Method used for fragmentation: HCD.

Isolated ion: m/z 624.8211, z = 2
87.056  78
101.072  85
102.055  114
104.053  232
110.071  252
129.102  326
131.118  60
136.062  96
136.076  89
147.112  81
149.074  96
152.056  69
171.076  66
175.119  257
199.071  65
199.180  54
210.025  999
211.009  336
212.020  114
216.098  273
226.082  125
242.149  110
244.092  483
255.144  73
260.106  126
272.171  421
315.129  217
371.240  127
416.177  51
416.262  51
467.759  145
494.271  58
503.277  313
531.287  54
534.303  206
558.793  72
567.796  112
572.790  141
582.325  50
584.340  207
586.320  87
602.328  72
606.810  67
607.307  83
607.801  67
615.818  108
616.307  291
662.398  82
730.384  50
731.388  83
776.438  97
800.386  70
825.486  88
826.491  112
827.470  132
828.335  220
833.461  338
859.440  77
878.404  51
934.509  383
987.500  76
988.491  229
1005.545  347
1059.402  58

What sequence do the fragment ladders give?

Precursor m/z 624.8211, charge 2+, neutral mass 1247.628 Da.

Reading the y ions from the C-terminus, with water plus a proton (19.018) as the start:
y1 175.119: +156.101 = R
y2 272.171: +97.052 = P
y3 371.240: +99.069 = V
y4 534.303: +163.063 = Y
y5 662.398: +128.095 = K
y6 776.438: +114.040 = N
y7 833.461: +57.023 = G
y8 934.509: +101.048 = T
y9 1005.545: +71.036 = A
What remains between the final y ion and the whole peptide (MH+)? 243.09 = a gap, perhaps D + Q, or E + N, or G + W

b ions in order from the N-terminus, measured from a proton (1.007):
b2 244.092: +243.085 = a gap, perhaps D + Q, or E + N, or G + W
b3 315.129: +71.037 = A
b4 416.177: +101.048 = T
b 878.404: +462.227 = a stretch that the mass alone does not identify
Going from the last b ion to the whole peptide (MH+ minus water): 352.22 = a stretch that the mass alone does not identify

From these steps alone: <243.085>ATGNKYVPR.

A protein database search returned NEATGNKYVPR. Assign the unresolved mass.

- NE: calculated 243.086, observed 243.085
Calculated mass 1247.626 Da; observed 1247.628 Da.

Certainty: 99%
Peak assignments: 244.09 -> b2, 272.17 -> y2, 934.51 -> y8, 1005.55 -> y9, 833.46 -> y7, 503.28 -> y9++, 616.31 -> precursor-NH3++, 216.10 -> a2, 175.12 -> y1, 315.13 -> b3, 534.30 -> y4, 467.76 -> y8++, 371.24 -> y3, 226.08 -> b2-H2O, 102.06 -> imm(E), 567.80 -> y10++, 615.82 -> precursor-H2O++, 776.44 -> y6, 136.08 -> imm(Y), 662.40 -> y5, 87.06 -> a1, 255.14 -> y2-NH3, 558.79 -> y10-H2O++, 494.27 -> y9-H2O++, 878.40 -> b8, 416.18 -> b4